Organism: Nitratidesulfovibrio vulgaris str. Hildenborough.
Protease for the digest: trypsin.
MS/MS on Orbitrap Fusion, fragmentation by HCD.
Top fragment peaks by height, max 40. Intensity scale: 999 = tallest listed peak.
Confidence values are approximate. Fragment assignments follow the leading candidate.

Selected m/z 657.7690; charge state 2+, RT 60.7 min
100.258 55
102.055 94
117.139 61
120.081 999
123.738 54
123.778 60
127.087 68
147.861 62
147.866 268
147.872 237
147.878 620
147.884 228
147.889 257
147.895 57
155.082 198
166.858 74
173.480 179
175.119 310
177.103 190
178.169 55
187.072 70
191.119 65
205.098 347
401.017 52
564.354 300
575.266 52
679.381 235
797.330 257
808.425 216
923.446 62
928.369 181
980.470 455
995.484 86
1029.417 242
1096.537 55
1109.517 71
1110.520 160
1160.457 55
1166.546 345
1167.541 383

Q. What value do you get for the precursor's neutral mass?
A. Multiplying (m/z − 1.00728) by 2 gives a neutral mass of 1313.523 Da.

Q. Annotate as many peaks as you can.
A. 175.119 [y1 +R], 797.330 [y6], 928.369 [y7 +M], 1029.417 [y8 +T], 1160.457 [y9 +M], 155.082 [b2 +GP], 127.087 [a2], 102.055 [immonium E], 120.081 [immonium F]

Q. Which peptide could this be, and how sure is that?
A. GPMTMADC(cam)FER
How sure: 99%
Other possibilities: none in contention
Probable co-eluting peptide: FGEGDEDYLIR/2 at m/z 657.30, with 205.098 [b2], 564.354 [y4], 679.381 [y5], 808.425 [y6], 923.446 [y7], 980.470 [y8], 1109.517 [y9]